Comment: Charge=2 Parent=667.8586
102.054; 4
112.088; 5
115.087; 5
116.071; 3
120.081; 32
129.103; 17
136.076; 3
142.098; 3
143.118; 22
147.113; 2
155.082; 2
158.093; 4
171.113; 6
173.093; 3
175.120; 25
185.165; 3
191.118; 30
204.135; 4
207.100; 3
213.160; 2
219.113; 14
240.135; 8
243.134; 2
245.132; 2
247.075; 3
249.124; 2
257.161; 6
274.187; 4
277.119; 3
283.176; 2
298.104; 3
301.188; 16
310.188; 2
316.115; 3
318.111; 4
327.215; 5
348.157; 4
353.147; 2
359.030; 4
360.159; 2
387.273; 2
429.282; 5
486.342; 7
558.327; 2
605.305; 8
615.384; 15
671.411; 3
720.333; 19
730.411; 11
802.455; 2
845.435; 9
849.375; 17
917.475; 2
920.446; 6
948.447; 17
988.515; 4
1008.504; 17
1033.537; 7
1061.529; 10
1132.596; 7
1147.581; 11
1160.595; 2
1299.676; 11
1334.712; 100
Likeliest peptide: GIRYDDEVIVR
Estimated probability: 99%
Chemical formula: C58H95N17O19 | Error: +2.7 ppm | Explained intensity: 62% | Bonds covered: 9 of 10 | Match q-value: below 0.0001
Peak labels:
| m/z | ion |
|---|---|
| 102.054 | imm E |
| 112.088 | imm R-NH3 |
| 136.076 | imm Y |
| 143.118 | a2 |
| 158.093 | y1-NH3 |
| 171.113 | b2 |
| 175.120 | y1 |
| 257.161 | y2-NH3 |
| 274.187 | y2 |
| 310.188 | b3-NH3 |
| 327.215 | b3 |
| 387.273 | y3 |
| 486.342 | y4 |
| 605.305 | b5 |
| 615.384 | y5 |
| 720.333 | b6 |
| 730.411 | y6 |
| 845.435 | y7 |
| 849.375 | b7 |
| 920.446 | a8 |
| 948.447 | b8 |
| 1008.504 | y8 |
| 1033.537 | a9 |
| 1061.529 | b9 |
| 1132.596 | a10 |
| 1147.581 | y9-NH3 |
| 1160.595 | b10 |
| 1334.712 | precursor |
Likely interfering peptide: AFEADMLEKPGK [z=2] - y1 147.113, y2 204.135, b2 219.113, y3 301.188, b3 348.157, y4 429.282, y5 558.327, y6 671.411, y7 802.455, y8 917.475, y9 988.515

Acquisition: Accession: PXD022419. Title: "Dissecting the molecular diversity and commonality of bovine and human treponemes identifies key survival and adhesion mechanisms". The sample: material: cell pellet. Cleavage enzyme: trypsin. Run on Q Exactive.